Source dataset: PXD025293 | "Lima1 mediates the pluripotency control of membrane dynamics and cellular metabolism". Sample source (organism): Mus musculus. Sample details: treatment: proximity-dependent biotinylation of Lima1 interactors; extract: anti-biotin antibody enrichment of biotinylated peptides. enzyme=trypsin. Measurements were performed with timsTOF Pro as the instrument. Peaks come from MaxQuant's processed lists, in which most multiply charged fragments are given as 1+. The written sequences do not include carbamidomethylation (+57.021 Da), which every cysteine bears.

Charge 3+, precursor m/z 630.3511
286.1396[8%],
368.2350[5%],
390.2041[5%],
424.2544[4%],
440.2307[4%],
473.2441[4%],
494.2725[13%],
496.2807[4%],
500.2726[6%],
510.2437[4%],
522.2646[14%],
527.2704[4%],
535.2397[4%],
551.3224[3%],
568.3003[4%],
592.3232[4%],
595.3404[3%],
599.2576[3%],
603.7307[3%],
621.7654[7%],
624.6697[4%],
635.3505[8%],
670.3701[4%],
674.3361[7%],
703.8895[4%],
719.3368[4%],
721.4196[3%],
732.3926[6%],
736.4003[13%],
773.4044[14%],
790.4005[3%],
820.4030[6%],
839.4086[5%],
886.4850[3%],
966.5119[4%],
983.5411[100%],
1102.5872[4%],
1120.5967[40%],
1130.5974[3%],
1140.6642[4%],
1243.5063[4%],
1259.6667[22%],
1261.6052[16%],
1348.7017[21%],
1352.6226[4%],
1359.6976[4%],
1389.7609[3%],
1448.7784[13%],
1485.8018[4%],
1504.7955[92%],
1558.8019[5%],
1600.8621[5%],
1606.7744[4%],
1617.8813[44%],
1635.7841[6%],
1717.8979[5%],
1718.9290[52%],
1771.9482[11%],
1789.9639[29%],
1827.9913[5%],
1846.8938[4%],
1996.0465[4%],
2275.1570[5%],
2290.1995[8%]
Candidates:
- VATLGVEVHPLVFHTNR (prob. 0.99)
Molecular formula: C86H137N25O23 | Precursor mass error: -0.2 ppm | Share of listed intensity explained: 64% | Cleavages seen: 14 of 16 | Protein's organism: Mus musculus | Observed mass: 1888.031 Da | Residues whose order the peaks leave open: G5-V6, N16-R17
Assignments: 983.54 (y8) | 1504.80 (y13) | 1718.93 (y15) | 1617.88 (y14) | 1120.60 (y9) | 1789.96 (y16) | 1348.70 (y11) | 773.40 (y6) | 1771.95 (y16-H2O) | 286.14 (internal GVE) | 674.34 (y5) | 1600.86 (b15) | 390.20 (y3) | 966.51 (y8-NH3) | 624.67 (parent-NH3+++) | 1102.59 (y9-H2O) | 527.27 (y4) | 670.37 (b7) | 424.25 (b5-H2O) | 510.24 (y4-NH3) | 886.49 (y7)